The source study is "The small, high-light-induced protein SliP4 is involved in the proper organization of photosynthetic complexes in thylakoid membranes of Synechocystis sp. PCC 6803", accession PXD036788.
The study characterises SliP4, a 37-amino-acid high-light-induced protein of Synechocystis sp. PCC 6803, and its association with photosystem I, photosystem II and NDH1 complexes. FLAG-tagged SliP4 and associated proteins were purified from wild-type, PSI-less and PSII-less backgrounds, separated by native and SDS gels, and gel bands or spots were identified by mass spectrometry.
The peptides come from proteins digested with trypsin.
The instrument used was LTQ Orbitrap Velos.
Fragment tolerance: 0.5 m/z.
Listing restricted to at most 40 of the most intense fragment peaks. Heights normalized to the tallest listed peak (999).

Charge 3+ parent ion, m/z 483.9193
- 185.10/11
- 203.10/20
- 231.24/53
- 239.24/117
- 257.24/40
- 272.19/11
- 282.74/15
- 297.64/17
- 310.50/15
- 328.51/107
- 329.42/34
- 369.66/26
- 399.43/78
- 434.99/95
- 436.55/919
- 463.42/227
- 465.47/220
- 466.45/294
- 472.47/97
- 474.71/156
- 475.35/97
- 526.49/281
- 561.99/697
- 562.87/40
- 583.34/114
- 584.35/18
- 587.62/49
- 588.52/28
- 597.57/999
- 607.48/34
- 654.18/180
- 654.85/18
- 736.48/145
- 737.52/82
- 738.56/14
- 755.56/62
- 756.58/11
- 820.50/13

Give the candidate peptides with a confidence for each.
[+42.0106]-TIAAENLTANHPR
Certainty: confident, 99%

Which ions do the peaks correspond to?
597.57: y11++; 436.55: y12+++; 561.99: y10++; 526.49: y9++; 654.18: y12++; 239.24: b2-H2O; 328.51: b3; 399.43: b4; 755.56: b7; 257.24: b2; 756.58: b7 isotope